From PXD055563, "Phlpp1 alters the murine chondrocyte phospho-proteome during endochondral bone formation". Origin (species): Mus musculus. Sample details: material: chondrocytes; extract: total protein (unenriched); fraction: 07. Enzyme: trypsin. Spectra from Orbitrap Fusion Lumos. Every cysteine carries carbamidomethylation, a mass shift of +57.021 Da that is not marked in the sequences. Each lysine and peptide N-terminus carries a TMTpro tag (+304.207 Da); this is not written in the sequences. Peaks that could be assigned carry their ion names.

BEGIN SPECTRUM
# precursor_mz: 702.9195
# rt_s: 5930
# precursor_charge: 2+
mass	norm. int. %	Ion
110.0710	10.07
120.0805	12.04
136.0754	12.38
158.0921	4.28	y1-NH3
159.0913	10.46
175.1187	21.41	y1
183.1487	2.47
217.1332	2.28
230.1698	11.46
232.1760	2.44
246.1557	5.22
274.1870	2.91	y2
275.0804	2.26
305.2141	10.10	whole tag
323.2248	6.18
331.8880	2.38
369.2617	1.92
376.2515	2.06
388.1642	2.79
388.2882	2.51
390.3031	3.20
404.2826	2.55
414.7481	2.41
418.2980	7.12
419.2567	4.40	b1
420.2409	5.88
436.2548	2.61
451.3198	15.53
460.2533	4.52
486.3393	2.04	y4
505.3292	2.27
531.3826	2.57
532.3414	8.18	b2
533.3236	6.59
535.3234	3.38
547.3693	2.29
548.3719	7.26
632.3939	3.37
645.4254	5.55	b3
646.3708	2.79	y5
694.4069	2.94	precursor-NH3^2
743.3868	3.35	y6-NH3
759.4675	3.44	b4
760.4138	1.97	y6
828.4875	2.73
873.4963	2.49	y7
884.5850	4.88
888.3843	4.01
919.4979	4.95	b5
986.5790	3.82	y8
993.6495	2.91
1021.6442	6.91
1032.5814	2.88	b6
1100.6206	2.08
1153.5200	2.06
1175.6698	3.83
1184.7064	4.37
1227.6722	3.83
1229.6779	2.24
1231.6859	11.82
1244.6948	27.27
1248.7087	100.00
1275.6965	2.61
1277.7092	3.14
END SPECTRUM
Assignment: NLLNCLVVR (0.99)
Modifications: only the fixed ones
Calculated mass: 1403.8243 Da
Matched intensity: 20%
Organism: Mus musculus